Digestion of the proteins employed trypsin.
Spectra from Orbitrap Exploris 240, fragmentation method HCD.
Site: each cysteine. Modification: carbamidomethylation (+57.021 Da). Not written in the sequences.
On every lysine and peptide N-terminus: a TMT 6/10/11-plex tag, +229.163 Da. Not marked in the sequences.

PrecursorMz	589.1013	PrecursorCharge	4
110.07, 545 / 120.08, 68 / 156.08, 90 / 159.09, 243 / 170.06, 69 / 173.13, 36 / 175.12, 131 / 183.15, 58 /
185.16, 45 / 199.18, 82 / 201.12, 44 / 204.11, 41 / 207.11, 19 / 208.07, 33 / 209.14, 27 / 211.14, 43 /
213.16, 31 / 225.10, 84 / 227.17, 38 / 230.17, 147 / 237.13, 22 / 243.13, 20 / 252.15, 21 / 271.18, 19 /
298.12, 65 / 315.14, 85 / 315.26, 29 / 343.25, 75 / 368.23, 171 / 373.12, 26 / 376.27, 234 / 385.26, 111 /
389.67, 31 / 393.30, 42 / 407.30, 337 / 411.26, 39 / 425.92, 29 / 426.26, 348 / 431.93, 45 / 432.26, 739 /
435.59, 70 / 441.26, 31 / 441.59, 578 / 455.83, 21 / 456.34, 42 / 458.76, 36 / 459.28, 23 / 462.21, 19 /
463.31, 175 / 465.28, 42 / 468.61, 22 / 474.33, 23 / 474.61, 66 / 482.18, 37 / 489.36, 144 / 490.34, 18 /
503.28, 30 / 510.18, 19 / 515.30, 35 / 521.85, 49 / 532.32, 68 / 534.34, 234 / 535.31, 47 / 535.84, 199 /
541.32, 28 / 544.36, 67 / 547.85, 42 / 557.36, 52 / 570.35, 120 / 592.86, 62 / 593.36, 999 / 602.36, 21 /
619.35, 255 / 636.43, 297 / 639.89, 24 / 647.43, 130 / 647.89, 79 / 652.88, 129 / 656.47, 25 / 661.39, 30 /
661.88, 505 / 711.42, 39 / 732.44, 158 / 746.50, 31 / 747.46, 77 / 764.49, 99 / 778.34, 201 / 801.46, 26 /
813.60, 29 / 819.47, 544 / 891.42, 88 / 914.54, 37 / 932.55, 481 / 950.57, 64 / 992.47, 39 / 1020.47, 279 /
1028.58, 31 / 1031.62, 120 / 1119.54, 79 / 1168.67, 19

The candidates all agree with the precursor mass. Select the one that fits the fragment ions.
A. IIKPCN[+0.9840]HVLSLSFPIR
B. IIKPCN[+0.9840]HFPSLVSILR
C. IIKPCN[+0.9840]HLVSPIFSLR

A, sequence IIKPCN[+0.9840]HVLSLSFPIR.

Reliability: near certain, 99%
Explained peaks: 110.07 is imm(H); 120.08 is imm(F); 173.13 is internal LS-CO; 175.12 is y1; 183.15 is internal PI-CO; 185.16 is internal VL-CO; 201.12 is internal LS; 209.14 is internal HV-CO; 211.14 is internal PI; 213.16 is internal VL; 230.17 is whole tag; 237.13 is internal HV; 271.18 is y2-NH3; 315.26 is a1; 343.25 is b1; 368.23 is y3-NH3; 373.12 is internal PCN[+0.9840]; 385.26 is y3; 407.30 is b3++; 441.59 is b7+++; 455.83 is b4++; 456.34 is b2; 474.61 is b8+++; 510.18 is internal PCN[+0.9840]H; 515.30 is y4-NH3; 532.32 is y4; 535.84 is b5++; 541.32 is b10+++; 593.36 is b6++; 619.35 is y5; 652.88 is b7-H2O++; 661.88 is b7++; 711.42 is b8++; 732.44 is y6; 801.46 is y7-H2O; 813.60 is b3; 819.47 is y7; 914.54 is y8-H2O; 932.55 is y8; 1031.62 is y9